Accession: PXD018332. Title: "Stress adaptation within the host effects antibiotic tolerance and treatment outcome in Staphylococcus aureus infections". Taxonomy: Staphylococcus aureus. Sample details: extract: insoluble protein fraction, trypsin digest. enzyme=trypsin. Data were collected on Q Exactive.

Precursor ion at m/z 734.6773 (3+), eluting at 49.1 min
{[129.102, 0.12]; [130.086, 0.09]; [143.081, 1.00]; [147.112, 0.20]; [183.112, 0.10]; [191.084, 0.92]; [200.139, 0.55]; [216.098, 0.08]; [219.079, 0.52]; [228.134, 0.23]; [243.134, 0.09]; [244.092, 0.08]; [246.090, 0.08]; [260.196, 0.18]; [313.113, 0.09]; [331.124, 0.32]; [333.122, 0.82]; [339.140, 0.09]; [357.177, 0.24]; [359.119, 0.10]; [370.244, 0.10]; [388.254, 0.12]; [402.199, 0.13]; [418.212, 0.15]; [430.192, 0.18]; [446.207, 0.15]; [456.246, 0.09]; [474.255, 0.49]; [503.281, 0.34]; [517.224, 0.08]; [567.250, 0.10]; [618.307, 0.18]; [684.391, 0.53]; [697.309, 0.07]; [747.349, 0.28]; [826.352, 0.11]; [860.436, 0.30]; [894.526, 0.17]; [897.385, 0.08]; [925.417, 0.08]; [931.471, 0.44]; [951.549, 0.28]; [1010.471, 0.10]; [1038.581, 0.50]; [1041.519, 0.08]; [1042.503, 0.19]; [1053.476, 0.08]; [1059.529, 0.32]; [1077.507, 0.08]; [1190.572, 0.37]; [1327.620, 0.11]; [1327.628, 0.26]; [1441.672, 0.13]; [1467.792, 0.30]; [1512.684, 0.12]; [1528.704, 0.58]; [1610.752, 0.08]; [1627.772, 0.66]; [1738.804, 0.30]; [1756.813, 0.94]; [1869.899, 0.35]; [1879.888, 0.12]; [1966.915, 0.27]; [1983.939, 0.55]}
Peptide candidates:
1. SMNIEVSNHMQALEDDQIK [99%]
Modified residues: none | Protein: Translation initiation factor IF-2 (infB, P65133) | Neutral mass: 2201.010 Da
Fragment assignments:
  147.112 y1
  260.196 y2
  388.254 y3
  503.281 y4
  618.307 y5
  747.349 y6
  860.436 y7
  931.471 y8
  1059.529 y9
  1190.572 y10
  1327.628 y11
  1441.672 y12
  1528.704 y13
  1627.772 y14
  1756.813 y15
  1869.899 y16
  1983.939 y17
  219.079 b2
  333.122 b3
  446.207 b4
  129.102 y1-H2O
  130.086 y1-NH3
  370.244 y3-H2O
  1041.519 y9-H2O
  1042.503 y9-NH3
  1610.752 y14-NH3
  1738.804 y15-H2O
  1966.915 y17-NH3
  191.084 a2
  418.212 a4
  200.139 internal-NI-CO
  228.134 internal-NI
  243.134 internal-IE
  244.092 internal-DQ
  246.090 internal-MN
  339.140 internal-SNH
  357.177 internal-NIE
  359.119 internal-DDQ
  456.246 internal-NIEV
Apparently also in the isolation window: SGADVSGPIPLPTEK (2+, m/z 734.39): b3 216.098, b4 331.124, b5 430.192, y4 474.255, b6 517.224, y6 684.391, y8 894.526, y9 951.549, y10 1038.581